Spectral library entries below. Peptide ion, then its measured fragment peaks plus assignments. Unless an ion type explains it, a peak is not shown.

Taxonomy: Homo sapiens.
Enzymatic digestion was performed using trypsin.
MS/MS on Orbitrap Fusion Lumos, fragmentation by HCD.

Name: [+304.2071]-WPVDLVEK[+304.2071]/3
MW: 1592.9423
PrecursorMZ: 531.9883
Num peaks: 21
185.165 4 internal LV-CO
201.123 10 internal DL-CO
213.160 1 internal LV
226.164 1 y1²⁺
229.118 5 internal DL
305.215 7 tag ion
312.156 21 internal PVD
451.321 38 y1
463.300 11 a1
491.295 75 b1
562.353 12 y2-H2O
580.363 78 y2
588.347 1 b2
659.421 2 a3
679.432 19 y3
687.416 9 b3
792.516 2 y4
802.442 100 b4
887.532 2 a5
907.543 5 y5
915.527 24 b5
Estimated probability: 99%